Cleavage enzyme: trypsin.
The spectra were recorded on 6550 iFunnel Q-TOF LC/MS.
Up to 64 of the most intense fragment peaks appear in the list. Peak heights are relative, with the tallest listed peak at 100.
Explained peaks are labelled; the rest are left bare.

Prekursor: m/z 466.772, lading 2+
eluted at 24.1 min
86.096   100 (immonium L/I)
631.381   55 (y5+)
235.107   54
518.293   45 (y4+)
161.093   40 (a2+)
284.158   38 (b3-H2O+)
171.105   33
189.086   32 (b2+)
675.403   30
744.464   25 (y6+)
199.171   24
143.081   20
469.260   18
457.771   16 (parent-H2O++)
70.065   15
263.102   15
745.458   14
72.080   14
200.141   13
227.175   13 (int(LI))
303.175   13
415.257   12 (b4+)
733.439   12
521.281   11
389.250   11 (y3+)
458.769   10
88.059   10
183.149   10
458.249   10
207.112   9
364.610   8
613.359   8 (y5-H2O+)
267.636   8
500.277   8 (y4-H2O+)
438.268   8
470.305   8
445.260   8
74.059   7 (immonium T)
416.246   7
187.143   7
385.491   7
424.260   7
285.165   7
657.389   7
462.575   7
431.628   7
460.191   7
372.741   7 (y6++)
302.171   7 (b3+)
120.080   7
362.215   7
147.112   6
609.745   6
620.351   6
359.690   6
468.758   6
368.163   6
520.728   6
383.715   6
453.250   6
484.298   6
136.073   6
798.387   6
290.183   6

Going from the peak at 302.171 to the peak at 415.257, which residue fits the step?
It works out to 113.086, which fits leucine or isoleucine (L/I) (residue mass 113.084).

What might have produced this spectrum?
STLIETLR
Probability correct: 0.90
Competing matches: -

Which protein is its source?
DUF726 domain-containing protein (HU747_04755, A0ABR6V3A6), residues 361 to 368.